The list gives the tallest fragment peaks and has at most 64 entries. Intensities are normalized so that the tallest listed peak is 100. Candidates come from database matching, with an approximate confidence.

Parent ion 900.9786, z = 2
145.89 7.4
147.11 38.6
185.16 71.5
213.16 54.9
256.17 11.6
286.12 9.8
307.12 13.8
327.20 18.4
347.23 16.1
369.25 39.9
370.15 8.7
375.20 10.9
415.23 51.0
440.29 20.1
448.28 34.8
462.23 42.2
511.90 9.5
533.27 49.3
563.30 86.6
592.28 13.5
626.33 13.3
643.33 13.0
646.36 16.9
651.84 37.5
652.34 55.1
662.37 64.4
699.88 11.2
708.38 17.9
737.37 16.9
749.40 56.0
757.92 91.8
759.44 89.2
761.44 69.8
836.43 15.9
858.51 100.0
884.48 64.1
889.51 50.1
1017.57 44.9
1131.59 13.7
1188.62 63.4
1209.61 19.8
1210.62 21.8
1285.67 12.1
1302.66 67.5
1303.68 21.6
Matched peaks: y1 147.11; internal VL-CO 185.16; internal VL 213.16; internal NGN 286.12; internal VLN 327.20; y3 347.23; y4 448.28; y5 563.30; y12-NH3 2+ 643.33; y12 2+ 651.84; b6-H2O 652.34; y6 662.37; y13-NH3 2+ 699.88; y13 2+ 708.38; y14-NH3 2+ 749.40; y14 2+ 757.92; y7 761.44; y8 889.51; y9 1017.57; y10 1131.59; y11 1188.62; y12 1302.66
Proposed sequence: [Carbamyl]-SRVLNGNQQVVDTSLK - firm, 99%
Formula: C74H129N25O27 | Matched intensity: 60% | Bond coverage: 13 of 15 | Source protein: FMR1-interacting protein NUFIP2 (NUFIP2, Q7Z417) | Taxon: Homo sapiens | Neutral mass: 1799.943 Da | Order taken from the database: S1-R2, S14-L15

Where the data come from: The sample under study is from Homo sapiens. These are HCD spectra.